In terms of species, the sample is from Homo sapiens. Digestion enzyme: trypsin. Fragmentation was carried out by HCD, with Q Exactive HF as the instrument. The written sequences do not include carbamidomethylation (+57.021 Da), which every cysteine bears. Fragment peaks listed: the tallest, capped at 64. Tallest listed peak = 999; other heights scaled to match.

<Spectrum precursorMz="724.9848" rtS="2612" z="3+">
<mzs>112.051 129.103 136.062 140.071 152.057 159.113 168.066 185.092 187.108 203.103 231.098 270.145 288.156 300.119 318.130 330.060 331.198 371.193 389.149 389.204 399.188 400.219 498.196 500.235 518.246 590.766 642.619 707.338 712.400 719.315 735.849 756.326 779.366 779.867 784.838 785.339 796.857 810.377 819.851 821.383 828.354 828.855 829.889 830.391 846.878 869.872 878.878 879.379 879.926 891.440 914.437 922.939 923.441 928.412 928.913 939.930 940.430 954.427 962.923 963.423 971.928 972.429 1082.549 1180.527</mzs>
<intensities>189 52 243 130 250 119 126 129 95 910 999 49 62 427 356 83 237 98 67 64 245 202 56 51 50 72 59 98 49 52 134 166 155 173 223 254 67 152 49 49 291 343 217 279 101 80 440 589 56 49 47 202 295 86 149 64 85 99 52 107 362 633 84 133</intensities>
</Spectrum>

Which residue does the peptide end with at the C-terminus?
Lysine (K)

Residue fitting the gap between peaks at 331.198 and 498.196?
Difference 166.998, in line with serine (S) with phosphorylation (residue mass 166.998).

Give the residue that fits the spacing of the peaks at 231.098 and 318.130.
With a residue mass of 87.032, serine (S) matches the gap of 87.032.

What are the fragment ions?
y3 +PSK: 331.198
y4 +S[Phospho]: 498.196
y7 +PSK: 810.377
y9 +GS: 954.427
y11 +PE: 1180.527
y11²⁺: 590.766
y14²⁺ +PM[Oxidation]S: 756.326
y15²⁺ +G: 784.838
y16²⁺ +S: 828.354
y17²⁺ +T: 878.878
y18²⁺ +V: 928.412
y19²⁺ +S: 971.928
b2 +TE: 231.098
b3 +S: 318.130
b5 +VT: 518.246
y1-H2O: 129.103
y4-H3PO4: 400.219
y7-H3PO4: 712.400
y11-H3PO4: 1082.549
y14-H3PO4²⁺: 707.338
y15-H3PO4²⁺: 735.849
y16-H3PO4²⁺: 779.366
y17-H3PO4²⁺: 829.889
y17-CH4SO²⁺: 846.878
y17-H2O²⁺: 869.872
y19-H3PO4²⁺: 922.939
y19-CH4SO²⁺: 939.930
y19-H2O²⁺: 962.923
y19-NH3²⁺: 963.423
b3-H2O: 300.119
b4-H2O: 399.188
b5-H2O: 500.235
a2: 203.103
precursor-NH3³⁺: 719.315
int(SV-CO): 159.113
int(SP): 185.092
int(SV): 187.108
int(SVT-H2O): 270.145
int(SVT): 288.156
int(SGPM[Oxidation]): 389.149
y16-H3PO4²⁺ M+1: 779.867
y15²⁺ M+1: 785.339
y16²⁺ M+1: 828.855
y17-H3PO4²⁺ M+1: 830.391
y17²⁺ M+1: 879.379
y19-H3PO4²⁺ M+1: 923.441
y18²⁺ M+1: 928.913
y19-CH4SO²⁺ M+1: 940.430
y19²⁺ M+1: 972.429

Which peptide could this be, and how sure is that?
TESVTSGPM[Oxidation]SPEGSPSKS[Phospho]PSK
P(correct): 0.98

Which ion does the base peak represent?
The signal at m/z 231.098 corresponds to b2, namely the first 2 residues (TE), charge 1+.

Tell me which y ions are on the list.
y3, y4, y7, y9, y11, y14, y15, y16, y17, y18 and y19.

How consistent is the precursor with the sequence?
The calculated value is m/z 724.9837, and the resulting error is +1.5 ppm.

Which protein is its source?
Beta-adducin (ADD2, P35612), residues 684 to 704.